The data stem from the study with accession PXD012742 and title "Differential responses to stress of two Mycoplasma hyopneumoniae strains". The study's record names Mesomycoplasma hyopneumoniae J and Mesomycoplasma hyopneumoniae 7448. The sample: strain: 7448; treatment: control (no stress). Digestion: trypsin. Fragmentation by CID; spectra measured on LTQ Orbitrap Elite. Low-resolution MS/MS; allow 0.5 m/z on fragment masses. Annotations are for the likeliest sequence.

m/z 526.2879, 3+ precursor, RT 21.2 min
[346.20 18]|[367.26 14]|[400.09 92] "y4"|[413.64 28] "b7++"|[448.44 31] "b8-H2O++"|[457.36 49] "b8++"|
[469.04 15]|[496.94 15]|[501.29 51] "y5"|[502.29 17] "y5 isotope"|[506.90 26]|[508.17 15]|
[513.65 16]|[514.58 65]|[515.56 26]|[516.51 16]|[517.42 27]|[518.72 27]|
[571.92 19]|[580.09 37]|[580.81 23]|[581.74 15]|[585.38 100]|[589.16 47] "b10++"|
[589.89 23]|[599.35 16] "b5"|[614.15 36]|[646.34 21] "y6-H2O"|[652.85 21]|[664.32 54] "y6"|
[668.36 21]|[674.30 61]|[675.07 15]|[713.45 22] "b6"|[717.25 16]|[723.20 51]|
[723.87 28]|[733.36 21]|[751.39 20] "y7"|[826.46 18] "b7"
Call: SIRLENLSYTPGAR 90%
Modified residues: none
Elemental formula: C68H113N21O22
Precursor mass error: +3.1 ppm
Explained intensity: 38%
Protein match: Large ribosomal subunit protein uL15 (rplO, Q4AAF8)
Species: Mesomycoplasma hyopneumoniae
Precursor neutral mass: 1575.842 Da
Order taken from the database: S1-E5, P11-R14